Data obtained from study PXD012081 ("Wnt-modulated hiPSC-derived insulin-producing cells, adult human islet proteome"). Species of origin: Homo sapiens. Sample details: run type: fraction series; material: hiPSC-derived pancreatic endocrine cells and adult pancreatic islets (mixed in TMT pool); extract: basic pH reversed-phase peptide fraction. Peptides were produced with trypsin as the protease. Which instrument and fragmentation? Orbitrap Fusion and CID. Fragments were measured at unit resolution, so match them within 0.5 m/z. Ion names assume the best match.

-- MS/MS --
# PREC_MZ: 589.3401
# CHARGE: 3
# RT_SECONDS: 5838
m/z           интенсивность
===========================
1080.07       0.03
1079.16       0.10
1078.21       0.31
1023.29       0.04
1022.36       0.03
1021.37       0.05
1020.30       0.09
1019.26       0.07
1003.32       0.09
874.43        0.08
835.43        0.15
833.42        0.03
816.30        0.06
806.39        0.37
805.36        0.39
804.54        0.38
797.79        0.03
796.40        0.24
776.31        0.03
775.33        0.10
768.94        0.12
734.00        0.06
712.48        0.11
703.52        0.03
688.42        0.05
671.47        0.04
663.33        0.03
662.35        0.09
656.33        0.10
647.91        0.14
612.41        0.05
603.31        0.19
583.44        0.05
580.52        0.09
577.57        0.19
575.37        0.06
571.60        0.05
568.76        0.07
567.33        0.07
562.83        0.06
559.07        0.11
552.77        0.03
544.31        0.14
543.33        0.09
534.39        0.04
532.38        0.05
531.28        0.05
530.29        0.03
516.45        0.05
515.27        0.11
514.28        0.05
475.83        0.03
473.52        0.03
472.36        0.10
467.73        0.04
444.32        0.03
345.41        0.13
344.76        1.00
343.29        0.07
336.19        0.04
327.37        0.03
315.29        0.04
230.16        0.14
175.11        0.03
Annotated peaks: 175.11 y1+, 688.42 y4+, 344.76 y4++, 475.83 y6++, 612.41 y8++, 647.91 y9++, 712.48 y10++, 343.29 b1+, 472.36 b2+, 543.33 b3+, 656.33 b4+, 816.30 b5+, 1078.21 b7+, 796.40 b10++, 671.47 y4-NH3+, 603.31 y8-H2O++, 315.29 a1+, 444.32 a2+, 515.27 a3+ or y2-NH3+, 473.52 b2+ isotope, 1079.16 b7+ isotope
Proposed sequence: [TMT6plex]-LEALC[Carbamidomethyl]FDGVK[TMT6plex]R - 99%
Mods: a TMT 6/10/11-plex tag on the N-terminus, carbamidomethylation on C5 and a TMT 6/10/11-plex tag on K10
Elemental formula: C73[13C]8H134N18[15N]2O21S
Precursor mass error: +1.3 ppm
Explained intensity: 43%
Bonds covered: 7 of 10
Source protein: Eukaryotic translation initiation factor 1A, Y-chromosomal (EIF1AY, O14602)
Protein positions: 47-57
Protein's organism: Homo sapiens
Precursor neutral mass: 1764.998 Da
Order taken from the database: F6-D7, G8-K10